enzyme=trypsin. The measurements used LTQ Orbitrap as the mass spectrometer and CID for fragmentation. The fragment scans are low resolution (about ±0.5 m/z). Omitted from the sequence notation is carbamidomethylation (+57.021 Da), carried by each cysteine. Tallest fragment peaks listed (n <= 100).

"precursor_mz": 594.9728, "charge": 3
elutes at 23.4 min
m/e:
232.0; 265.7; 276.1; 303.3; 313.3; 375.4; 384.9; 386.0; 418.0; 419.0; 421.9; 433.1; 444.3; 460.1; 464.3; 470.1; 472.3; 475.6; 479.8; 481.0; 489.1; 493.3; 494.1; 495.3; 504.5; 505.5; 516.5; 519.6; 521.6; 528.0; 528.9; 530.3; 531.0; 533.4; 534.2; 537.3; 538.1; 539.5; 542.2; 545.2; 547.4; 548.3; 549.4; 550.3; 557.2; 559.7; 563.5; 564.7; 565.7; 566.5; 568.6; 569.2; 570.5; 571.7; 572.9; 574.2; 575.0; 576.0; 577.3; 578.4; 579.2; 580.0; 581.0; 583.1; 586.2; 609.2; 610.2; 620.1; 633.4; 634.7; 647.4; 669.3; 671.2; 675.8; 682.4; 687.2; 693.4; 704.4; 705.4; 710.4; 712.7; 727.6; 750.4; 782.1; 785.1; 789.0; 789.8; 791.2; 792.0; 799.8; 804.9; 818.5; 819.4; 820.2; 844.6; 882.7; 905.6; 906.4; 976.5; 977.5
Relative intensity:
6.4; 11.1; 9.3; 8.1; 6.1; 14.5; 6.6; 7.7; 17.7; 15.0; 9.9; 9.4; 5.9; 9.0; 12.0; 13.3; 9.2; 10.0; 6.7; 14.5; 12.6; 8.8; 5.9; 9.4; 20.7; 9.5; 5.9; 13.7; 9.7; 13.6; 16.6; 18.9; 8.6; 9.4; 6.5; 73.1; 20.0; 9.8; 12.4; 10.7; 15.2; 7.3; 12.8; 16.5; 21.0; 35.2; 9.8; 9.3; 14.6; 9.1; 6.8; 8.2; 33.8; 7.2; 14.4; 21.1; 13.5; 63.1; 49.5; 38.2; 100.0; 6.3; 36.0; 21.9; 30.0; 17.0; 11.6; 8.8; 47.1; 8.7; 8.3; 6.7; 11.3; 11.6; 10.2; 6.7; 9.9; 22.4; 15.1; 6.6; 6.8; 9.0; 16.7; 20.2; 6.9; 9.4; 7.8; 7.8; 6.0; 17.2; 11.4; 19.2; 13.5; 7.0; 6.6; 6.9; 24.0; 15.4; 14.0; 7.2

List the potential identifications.
1. ANVGPAVTPASNAEEVTR - 99%

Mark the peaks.
| m/z | ion |
|---|---|
| 276.1 | y2 |
| 375.4 | y3 |
| 489.1 | y9^2 |
| 504.5 | y4 |
| 505.5 | y4 13C |
| 537.3 | y10^2 |
| 576.0 | b13^2 |
| 633.4 | y5 |
| 704.4 | y6 |
| 710.4 | b8 |
| 799.8 | y16^2 |
| 804.9 | b17^2 |
| 818.5 | y7 |
| 905.6 | y8 |
| 906.4 | y8 13C |
| 976.5 | y9 |
| 977.5 | y9 13C |